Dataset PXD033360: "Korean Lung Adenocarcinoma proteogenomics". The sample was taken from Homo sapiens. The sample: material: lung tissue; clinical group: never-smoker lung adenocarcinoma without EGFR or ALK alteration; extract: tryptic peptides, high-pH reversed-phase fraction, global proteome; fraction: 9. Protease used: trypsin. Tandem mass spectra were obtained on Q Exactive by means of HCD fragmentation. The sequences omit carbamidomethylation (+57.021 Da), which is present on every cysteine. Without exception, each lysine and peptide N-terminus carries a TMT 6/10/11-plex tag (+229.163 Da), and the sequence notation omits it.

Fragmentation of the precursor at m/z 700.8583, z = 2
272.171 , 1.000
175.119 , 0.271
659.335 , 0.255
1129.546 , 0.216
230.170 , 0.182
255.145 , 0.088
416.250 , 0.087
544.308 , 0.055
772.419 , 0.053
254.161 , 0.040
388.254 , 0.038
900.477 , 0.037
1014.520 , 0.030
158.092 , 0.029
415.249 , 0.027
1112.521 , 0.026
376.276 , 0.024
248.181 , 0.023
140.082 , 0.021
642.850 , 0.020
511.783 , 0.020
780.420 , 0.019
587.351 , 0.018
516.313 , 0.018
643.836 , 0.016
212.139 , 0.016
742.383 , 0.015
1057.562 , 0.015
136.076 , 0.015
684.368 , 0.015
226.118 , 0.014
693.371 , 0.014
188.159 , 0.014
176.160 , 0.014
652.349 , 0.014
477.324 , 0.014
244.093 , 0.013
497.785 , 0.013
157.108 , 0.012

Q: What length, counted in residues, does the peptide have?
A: It has 9 residues.

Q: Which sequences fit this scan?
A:
1. WQDIQNDPR (high)

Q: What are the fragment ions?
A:
175.119,y1
272.171,y2
742.383,y6
416.250,b1
544.308,b2
659.335,b3
772.419,b4
900.477,b5
1014.520,b6
1129.546,b7
157.108,y1-18
158.092,y1-17
254.161,y2-18
255.145,y2-17
1112.521,b7-17
388.254,a1
516.313,a2
244.093,QD internal
230.170,whole tag